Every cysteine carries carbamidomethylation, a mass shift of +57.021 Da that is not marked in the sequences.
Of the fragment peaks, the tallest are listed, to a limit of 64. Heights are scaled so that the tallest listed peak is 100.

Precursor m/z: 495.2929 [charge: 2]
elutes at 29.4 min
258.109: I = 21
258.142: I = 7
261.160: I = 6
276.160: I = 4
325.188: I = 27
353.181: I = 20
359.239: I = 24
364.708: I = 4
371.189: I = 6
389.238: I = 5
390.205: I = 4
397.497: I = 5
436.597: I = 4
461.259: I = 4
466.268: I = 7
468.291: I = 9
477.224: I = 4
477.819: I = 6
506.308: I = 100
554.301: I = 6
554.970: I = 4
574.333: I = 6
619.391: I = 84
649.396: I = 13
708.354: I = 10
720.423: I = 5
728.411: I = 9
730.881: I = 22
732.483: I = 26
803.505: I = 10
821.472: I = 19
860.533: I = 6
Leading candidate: EGALLFLAR (99%)
Chemical formula: C46H76N12O12
Explained intensity: 64%
Cleavages seen: 6 of 8
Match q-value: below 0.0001
Species: Myxococcus xanthus
Precursor neutral mass: 988.571 Da
Ions assigned:
- 506.308: y4
- 619.391: y5
- 732.483: y6
- 359.239: y3
- 258.109: b3
- 353.181: b4-H2O
- 803.505: y7
- 466.268: b5-H2O
- 860.533: y8
- 261.160: internal LF
- 371.189: b4

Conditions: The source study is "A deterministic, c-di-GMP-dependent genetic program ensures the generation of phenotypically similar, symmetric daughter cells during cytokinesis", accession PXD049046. Taxon: Myxococcus xanthus. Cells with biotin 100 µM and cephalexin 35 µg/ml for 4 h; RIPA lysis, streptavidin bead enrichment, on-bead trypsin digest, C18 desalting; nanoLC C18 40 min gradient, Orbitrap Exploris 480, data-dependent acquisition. Recorded for this sample: material: cells; treatment: biotin 100 µM and cephalexin 35 µg/ml; time: 4 h; medium: 1% CTT liquid medium; extract: streptavidin enrichment of biotinylated proteins, on-bead tryptic digest. Cleaved with trypsin. For these measurements the instrument was Orbitrap Exploris 480 and fragmentation was done by HCD.